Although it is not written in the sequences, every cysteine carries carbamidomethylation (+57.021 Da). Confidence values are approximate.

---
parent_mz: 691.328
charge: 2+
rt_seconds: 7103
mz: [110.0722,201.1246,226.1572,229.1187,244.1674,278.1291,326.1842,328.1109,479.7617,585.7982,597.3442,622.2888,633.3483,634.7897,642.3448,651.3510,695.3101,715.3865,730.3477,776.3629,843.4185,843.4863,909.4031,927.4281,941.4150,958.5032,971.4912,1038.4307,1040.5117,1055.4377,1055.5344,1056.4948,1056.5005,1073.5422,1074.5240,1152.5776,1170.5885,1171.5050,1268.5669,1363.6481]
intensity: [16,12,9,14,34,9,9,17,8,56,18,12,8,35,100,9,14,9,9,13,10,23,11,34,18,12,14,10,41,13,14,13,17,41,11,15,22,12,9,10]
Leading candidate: IPDDFVRQS(ph)PK
Confidence: firm
Modified residues: phosphorylation on S9
Calculated mass: 1380.6439 Da
Intensity explained: 62%
Neutral mass: 1380.641 Da
Residues the ladder does not order: D4-V6, R7-Q8, P10-K11
Matched peaks: 642.3448 precursor-H3PO4^2; 585.7982 y10-H3PO4^2; 1040.5117 b9-H3PO4; 1073.5422 y9-H3PO4; 634.7897 y10^2; 244.1674 y2; 843.4863 y7-H3PO4; 1170.5885 y10-H3PO4; 597.3442 y5-H3PO4; 695.3101 y5; 971.4912 b8; 1056.4948 y8; 1171.5050 y9; 958.5032 y8-H3PO4; 226.1572 y2-H2O; 730.3477 int PDDFVR; 1268.5669 y10; 479.7617 y8-H3PO4^2

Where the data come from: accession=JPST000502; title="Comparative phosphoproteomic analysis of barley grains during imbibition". Enzyme used for proteolysis: trypsin. The mass spectrometer used for acquisition was TripleTOF 5600.